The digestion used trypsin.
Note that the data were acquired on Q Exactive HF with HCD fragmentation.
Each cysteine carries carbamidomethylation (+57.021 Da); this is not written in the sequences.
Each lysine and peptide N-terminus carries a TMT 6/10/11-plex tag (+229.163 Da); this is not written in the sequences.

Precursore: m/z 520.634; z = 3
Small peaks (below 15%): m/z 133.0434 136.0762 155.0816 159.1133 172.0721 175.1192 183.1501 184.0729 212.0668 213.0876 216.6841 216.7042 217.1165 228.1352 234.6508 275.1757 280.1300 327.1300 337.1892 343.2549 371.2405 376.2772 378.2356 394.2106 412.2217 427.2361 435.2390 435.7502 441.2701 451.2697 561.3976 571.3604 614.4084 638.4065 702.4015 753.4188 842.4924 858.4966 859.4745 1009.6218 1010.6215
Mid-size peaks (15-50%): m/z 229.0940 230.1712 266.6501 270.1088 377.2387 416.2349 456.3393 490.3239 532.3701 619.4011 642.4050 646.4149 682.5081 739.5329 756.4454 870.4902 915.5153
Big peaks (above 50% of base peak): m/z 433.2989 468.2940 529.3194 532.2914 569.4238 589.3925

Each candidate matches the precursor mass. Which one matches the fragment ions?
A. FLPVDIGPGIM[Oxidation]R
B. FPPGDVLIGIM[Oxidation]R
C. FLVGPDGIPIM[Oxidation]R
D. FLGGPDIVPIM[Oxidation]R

Best fit: C
Ion matches (b and y): 4 for A, 3 for B, 11 for C and 7 for D.

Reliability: 99%
What each peak is:
y1 175.1192
whole tag 230.1712
y4-CH4SO++ 234.6508
y4++ 266.6501
internal GPD 270.1088
internal GPDG 327.1300
y3-CH4SO 371.2405
b1 377.2387
y3 435.2390
y4-CH4SO 468.2940
b2 490.3239
y4 532.2914
a3 561.3976
b3 589.3925
b4 646.4149
y6 702.4015
b6 858.4966
b7 915.5153